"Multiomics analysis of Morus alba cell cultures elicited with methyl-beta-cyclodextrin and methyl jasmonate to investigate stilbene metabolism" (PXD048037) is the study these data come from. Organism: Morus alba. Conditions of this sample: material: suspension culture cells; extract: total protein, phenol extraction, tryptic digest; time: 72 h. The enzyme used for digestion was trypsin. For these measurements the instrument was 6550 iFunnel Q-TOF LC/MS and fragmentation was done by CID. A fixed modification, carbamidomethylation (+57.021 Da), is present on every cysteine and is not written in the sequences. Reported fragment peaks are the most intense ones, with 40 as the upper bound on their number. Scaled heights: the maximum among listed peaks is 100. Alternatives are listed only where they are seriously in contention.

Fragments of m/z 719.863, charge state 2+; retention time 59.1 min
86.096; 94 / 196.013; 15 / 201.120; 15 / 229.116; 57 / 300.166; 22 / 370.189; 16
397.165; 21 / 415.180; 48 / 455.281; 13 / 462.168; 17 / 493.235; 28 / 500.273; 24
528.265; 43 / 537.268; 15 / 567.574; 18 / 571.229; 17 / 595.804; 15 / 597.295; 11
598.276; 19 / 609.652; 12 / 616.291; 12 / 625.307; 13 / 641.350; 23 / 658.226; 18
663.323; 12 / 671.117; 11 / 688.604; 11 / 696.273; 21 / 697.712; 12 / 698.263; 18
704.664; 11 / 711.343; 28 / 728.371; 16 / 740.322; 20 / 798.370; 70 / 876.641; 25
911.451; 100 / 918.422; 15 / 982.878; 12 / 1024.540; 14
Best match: LDADILSSSNTFR - 0.99
Modified residues: none; Share of listed intensity explained: 58%; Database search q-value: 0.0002; Source protein: Putative S-adenosylmethionine-dependent methyltransferase (L484_016217, W9SAB6)
Identified fragments: 86.096 imm L/I, 201.120 a2, 229.116 b2, 397.165 b4-H2O, 415.180 b4, 528.265 b5, 537.268 y4, 597.295 y11-NH3++, 641.350 b6, 663.323 y12++, 711.343 y6, 728.371 b7, 798.370 y7, 911.451 y8, 1024.540 y9